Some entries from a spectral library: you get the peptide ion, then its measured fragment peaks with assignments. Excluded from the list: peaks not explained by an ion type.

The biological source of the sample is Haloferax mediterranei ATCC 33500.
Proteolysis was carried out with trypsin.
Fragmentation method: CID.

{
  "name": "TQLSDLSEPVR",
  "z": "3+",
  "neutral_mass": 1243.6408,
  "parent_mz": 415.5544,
  "ms2": [[70.064, 13, "imm(P)"], [72.079, 28, "imm(V)"], [74.060, 19, "a(1)+"], [84.044, 11, "imm(E-H2O)"], [86.096, 88, "imm(L/I)"], [101.070, 10, "imm(Q)"], [102.054, 35, "imm(E)"], [175.118, 11, "y(1)+"], [230.111, 32, "b(2)+"], [316.150, 21, "int LSD"], [371.239, 100, "y(3)+"], [482.271, 19, "y(4)-H2O+"], [527.243, 23, "b(5)-H2O+"], [545.253, 20, "b(5)+"], [587.312, 13, "y(5)+"]]
}
Estimated confidence: 99%

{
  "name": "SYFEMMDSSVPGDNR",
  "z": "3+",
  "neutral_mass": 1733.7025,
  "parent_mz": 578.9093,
  "ms2": [[60.044, 9, "a(1)+"], [70.064, 15, "imm(P)"], [72.080, 85, "imm(V)"], [104.052, 3, "imm(M)"], [120.080, 8, "imm(F)"], [136.075, 5, "imm(Y)"], [175.118, 4, "y(1)+"], [223.108, 23, "a(2)+"], [247.077, 4, "int MD"], [251.102, 13, "b(2)+"], [270.106, 3, "int PGD"], [272.132, 3, "y(2)-NH3+"], [277.120, 5, "int FE"], [279.635, 47, "y(5)++"], [289.160, 23, "y(2)+"], [398.171, 3, "b(3)+"], [404.186, 3, "y(3)+"], [461.211, 17, "y(4)+"], [509.202, 3, "b(4)-H2O+"], [527.212, 4, "b(4)+"], [541.231, 3, "y(5)-NH3+"], [558.262, 100, "y(5)+"], [658.253, 8, "b(5)+"], [789.295, 4, "b(6)+"], [831.388, 3, "y(8)+"], [904.322, 5, "b(7)+"]]
}
Estimated confidence: 99%

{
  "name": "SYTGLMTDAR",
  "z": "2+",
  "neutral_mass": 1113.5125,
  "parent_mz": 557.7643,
  "ms2": [[86.096, 12, "imm(L/I)"], [136.074, 11, "imm(Y)"], [223.106, 100, "a(2)+"], [246.154, 25, "y(2)+"], [251.103, 25, "b(2)+"], [352.145, 9, "b(3)+"], [391.160, 9, "b(4)-H2O+"], [462.226, 16, "y(4)+"], [548.751, 15, "precursor-H2O++"], [593.271, 26, "y(5)+"], [653.291, 4, "b(6)+"], [763.372, 16, "y(7)+"], [864.423, 24, "y(8)+"]]
}
Estimated confidence: 99%

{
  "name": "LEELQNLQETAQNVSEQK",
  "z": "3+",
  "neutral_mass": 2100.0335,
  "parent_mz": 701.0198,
  "ms2": [[74.059, 13, "y(1)++"], [84.044, 24, "imm(E-H2O)"], [86.096, 100, "imm(L/I)"], [101.070, 34, "imm(Q)"], [129.103, 12, "y(1)-H2O+"], [200.102, 13, "int AQ"], [215.140, 20, "a(2)+"], [243.135, 52, "b(2)+"], [275.173, 16, "y(2)+"], [371.189, 11, "int ELQ"], [372.173, 17, "b(3)+"], [386.206, 12, "y(3)-H2O+"], [404.210, 14, "y(3)+"], [467.249, 12, "b(4)-H2O+"], [485.261, 14, "b(4)+"], [491.242, 41, "y(4)+"], [494.239, 16, "y(9)-NH3++"], [502.753, 14, "y(9)++"], [613.319, 15, "b(5)+"], [622.288, 15, "y(11)-H2O++"], [687.834, 12, "y(12)++"], [704.356, 22, "y(6)+"], [832.406, 25, "y(7)+"], [903.452, 20, "y(8)+"], [1004.502, 10, "y(9)+"]]
}
Estimated confidence: 99%

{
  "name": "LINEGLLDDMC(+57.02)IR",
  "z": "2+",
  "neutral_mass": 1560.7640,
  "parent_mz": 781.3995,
  "ms2": [[86.096, 100, "imm(L/I)"], [175.116, 47, "y(1)+"], [199.180, 70, "a(2)+"], [227.175, 70, "b(2)+"], [244.094, 43, "int NE"], [301.114, 20, "int NEG"], [341.220, 22, "b(3)+"], [414.196, 34, "int INEG"], [510.251, 25, "b(5)-NH3+"], [527.279, 25, "b(5)+"], [611.281, 19, "y(10)++"], [622.343, 50, "b(6)-H2O+"], [640.362, 52, "b(6)+"], [668.301, 71, "y(11)++"], [694.300, 19, "y(5)+"], [809.319, 57, "y(6)+"], [922.409, 71, "y(7)+"], [1092.512, 44, "y(9)+"], [1335.580, 29, "y(11)+"]]
}
Estimated confidence: 90%